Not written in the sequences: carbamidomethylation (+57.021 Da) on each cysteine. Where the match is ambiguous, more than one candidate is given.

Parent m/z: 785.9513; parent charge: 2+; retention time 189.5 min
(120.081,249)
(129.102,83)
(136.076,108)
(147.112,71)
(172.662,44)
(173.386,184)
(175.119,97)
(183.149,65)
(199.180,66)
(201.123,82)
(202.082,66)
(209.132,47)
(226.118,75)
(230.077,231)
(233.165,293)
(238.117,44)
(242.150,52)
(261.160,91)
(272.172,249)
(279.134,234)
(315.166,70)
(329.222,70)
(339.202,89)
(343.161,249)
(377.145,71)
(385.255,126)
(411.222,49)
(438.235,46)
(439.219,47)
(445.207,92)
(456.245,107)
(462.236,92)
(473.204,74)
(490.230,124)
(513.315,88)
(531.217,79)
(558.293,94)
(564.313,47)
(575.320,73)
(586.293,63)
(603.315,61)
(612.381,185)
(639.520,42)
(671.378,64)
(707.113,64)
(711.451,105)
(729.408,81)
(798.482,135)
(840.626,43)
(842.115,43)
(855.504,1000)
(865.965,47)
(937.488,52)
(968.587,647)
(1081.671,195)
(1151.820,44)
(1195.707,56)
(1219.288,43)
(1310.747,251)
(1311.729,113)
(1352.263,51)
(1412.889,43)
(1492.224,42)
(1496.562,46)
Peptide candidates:
- LFDNILGSVVQIPR	0.99
Modified residues: none
Chemical formula: C72H119N19O20
Theoretical neutral mass: 1569.8879 Da
Mass error: +0.1 ppm
Measured neutral mass: 1569.888 Da
Order taken from the database: none
Explained peaks: 120.081 -> immonium F, 175.119 -> y1+, 202.082 -> int DN-CO, 230.077 -> int DN, 233.165 -> a2+, 242.150 -> int QI, 261.160 -> b2+, 272.172 -> y2+, 339.202 -> int QIP, 343.161 -> int DNI, 377.145 -> int FDN, 385.255 -> y3+, 456.245 -> int DNIL, 462.236 -> a4+, 473.204 -> b4-NH3+, 490.230 -> b4+, 513.315 -> y4+, 575.320 -> a5+, 603.315 -> b5+, 612.381 -> y5+, 711.451 -> y6+, 729.408 -> y13++, 798.482 -> y7+, 855.504 -> y8+, 968.587 -> y9+, 1081.671 -> y10+, 1195.707 -> y11+, 1310.747 -> y12+

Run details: The sample: organism: human gut microbiota; material: fecal microbes (stool). Proteins were digested with trypsin. Spectra from Orbitrap Fusion, fragmentation method HCD.